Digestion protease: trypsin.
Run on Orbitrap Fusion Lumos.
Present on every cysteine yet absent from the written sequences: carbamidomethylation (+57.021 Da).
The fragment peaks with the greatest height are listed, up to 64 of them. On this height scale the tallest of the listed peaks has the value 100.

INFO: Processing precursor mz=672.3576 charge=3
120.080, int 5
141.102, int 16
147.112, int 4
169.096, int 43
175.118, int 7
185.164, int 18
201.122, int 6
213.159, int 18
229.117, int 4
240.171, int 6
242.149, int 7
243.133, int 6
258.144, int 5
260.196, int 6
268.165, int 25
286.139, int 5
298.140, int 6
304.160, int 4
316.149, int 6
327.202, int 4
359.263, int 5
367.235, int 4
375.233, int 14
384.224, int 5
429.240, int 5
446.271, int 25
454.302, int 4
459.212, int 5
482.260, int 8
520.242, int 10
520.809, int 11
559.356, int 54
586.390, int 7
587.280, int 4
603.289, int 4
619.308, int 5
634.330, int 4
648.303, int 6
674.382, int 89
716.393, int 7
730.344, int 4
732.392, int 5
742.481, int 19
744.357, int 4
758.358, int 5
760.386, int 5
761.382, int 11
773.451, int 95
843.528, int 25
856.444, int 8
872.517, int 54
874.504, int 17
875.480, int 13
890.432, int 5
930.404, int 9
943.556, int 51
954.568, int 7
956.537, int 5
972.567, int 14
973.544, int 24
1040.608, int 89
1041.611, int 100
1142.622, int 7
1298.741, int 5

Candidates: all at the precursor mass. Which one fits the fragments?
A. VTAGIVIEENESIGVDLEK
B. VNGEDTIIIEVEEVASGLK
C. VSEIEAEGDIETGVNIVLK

VSEIEAEGDIETGVNIVLK, listed as C.

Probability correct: 99%
Identified fragments:
147.112,y1
169.096,b2-H2O
260.196,y2
298.140,b3-H2O
316.149,b3
359.263,y3
586.390,y5
742.481,y7
758.358,b7
843.528,y8
930.404,b9
954.568,y9-H2O
972.567,y9